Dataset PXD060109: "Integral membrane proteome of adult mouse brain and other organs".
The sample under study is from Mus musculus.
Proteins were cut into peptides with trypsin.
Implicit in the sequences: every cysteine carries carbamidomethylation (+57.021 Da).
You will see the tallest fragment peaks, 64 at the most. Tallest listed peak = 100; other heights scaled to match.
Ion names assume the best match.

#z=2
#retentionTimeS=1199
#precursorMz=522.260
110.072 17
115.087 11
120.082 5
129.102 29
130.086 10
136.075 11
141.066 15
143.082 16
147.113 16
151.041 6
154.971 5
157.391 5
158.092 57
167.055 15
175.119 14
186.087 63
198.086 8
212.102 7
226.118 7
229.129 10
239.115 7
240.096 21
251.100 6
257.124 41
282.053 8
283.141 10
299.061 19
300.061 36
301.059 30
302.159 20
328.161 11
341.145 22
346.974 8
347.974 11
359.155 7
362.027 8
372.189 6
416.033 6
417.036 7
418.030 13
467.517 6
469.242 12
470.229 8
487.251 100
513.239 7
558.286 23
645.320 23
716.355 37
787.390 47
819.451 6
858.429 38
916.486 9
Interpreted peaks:
- y1 +K, 147.11
- y5, 487.25
- y6 +A, 558.29
- y7 +S, 645.32
- y8 +A, 716.36
- y9 +A, 787.39
- y10 +A, 858.43
- b2 +NA, 186.09
- b3 +A, 257.12
- b4 +A, 328.16
- y1-H2O, 129.10
- y1-NH3, 130.09
- y4-H2O, 372.19
- y5-H2O, 469.24
- b3-H2O, 239.12
- b3-NH3, 240.10
- a2, 158.09
- a3, 229.13
- int AA-CO, 115.09
- int AA, 143.08
- int APG, 226.12
- int PGAD, 341.15
Match: NAAAASAPGADK (secure)
Monoisotopic mass: 1042.5043 Da
Explained intensity: 64%
Bond coverage: 7 of 11
Neutral mass: 1042.505 Da